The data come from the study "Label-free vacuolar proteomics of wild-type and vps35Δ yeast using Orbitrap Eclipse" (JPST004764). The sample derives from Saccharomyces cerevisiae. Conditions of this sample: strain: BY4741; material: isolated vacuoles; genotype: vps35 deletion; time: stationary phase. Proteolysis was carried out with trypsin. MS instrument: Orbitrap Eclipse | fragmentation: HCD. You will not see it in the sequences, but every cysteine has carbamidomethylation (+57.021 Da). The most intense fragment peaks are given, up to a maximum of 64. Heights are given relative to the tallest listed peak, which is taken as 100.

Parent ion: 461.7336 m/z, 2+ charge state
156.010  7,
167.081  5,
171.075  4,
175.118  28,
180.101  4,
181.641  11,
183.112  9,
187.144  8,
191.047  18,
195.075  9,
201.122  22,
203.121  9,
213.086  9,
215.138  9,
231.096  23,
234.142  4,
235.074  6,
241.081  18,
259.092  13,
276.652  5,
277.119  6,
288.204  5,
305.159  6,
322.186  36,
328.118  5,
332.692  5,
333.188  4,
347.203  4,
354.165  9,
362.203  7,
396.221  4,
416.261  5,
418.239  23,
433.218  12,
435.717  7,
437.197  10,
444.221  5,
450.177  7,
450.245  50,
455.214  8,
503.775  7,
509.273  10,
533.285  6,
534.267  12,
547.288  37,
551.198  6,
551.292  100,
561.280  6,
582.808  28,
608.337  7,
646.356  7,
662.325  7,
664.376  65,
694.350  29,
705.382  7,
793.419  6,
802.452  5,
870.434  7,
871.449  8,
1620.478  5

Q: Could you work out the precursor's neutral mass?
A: Taking the proton mass 1.00728 off the m/z and then multiplying by 2 gives 921.453 Da.

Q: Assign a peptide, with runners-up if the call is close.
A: EELTQFR
Est. probability: 0.99

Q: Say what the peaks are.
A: y1 (175.12) | y2 (322.19) | y3 (450.25) | y4 (551.29) | y5 (664.38) | y5^2 (332.69) | y6 (793.42) | b2 (259.09) | y2-NH3 (305.16) | y3-NH3 (433.22) | y4-H2O (533.29) | y4-NH3 (534.27) | b2-H2O (241.08) | b3-H2O (354.17) | b4-H2O (455.21) | a2 (231.10) | internal-LT-CO (187.14) | internal-LT (215.14)

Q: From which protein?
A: Seventh homolog of septin 1 (SHS1, Q07657), residues 225 to 231.

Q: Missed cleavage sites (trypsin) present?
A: It has none.